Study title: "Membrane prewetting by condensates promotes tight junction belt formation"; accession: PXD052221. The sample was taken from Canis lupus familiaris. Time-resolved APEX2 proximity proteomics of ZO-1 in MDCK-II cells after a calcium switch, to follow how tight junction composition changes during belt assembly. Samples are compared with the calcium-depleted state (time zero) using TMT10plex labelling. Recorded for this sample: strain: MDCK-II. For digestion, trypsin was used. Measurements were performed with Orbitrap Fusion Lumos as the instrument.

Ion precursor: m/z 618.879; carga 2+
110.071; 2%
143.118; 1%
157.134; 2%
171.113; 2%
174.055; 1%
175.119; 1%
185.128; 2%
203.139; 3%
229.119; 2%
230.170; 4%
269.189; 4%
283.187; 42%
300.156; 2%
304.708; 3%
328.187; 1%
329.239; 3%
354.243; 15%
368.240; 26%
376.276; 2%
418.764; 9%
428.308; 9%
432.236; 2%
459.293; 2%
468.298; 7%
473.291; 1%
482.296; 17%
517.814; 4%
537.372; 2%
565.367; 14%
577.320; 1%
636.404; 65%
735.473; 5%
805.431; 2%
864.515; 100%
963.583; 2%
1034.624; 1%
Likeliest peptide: (tmt)-VVHAVEVALA (confidence 99%)
Modifications: a TMT 6/10/11-plex tag on the N-terminus; Chemical formula: C54[13C]4H98N13[15N]O15; Cleavages seen: 8 of 9; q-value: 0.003; Neutral mass: 1235.743 Da; Termini: one end was not made by the enzyme
Marked peaks: 203.139 y2 | 329.239 b1 | 428.308 b2 | 565.367 b3 | 636.404 b4 | 735.473 b5 | 368.240 b5²⁺ | 864.515 b6 | 963.583 b7 | 482.296 b7²⁺ | 1034.624 b8 | 517.814 b8²⁺ | 185.128 y2-H2O | 473.291 b7-H2O²⁺ | 537.372 a3 | 143.118 internal-AV-CO | 171.113 internal-AV | 229.119 internal-VE | 300.156 internal-AVE | 328.187 internal-VEV | 110.071 immonium H | 230.170 intact tag